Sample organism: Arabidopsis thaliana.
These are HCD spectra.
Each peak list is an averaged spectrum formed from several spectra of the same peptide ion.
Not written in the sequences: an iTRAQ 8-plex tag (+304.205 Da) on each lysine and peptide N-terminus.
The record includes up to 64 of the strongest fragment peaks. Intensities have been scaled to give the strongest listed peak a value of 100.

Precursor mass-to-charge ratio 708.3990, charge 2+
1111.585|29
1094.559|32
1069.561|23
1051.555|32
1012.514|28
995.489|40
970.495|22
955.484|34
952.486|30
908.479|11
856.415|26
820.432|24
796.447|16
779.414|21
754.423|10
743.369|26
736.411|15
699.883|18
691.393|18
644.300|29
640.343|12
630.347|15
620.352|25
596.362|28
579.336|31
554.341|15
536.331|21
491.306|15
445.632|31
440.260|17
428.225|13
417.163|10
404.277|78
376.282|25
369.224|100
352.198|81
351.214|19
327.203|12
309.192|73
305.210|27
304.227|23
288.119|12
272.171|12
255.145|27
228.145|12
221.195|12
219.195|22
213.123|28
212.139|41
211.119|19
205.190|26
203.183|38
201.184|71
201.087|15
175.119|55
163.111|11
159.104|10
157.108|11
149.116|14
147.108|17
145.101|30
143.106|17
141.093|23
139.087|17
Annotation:
m/z 175.12: y1
m/z 272.17: y2
m/z 369.22: y3
m/z 596.36: y5
m/z 796.45: y7
m/z 1012.51: y9
m/z 404.28: b1
m/z 491.31: b2
m/z 620.35: b3
m/z 691.39: b4
m/z 820.43: b5
m/z 157.11: y1-H2O
m/z 255.15: y2-NH3
m/z 351.21: y3-H2O
m/z 352.20: y3-NH3
m/z 579.34: y5-NH3
m/z 779.41: y7-NH3
m/z 995.49: y9-NH3
m/z 376.28: a1
m/z 699.88: parent-NH3²⁺
m/z 288.12: internal SEA
m/z 417.16: internal SEAE
m/z 428.23: internal AEAR
m/z 305.21: tag ion
Call: VSEAEARPPR [99%]
Molecular formula: C53[13C]7H102N19[15N]O19; Residues whose order the peaks leave open: A6-R7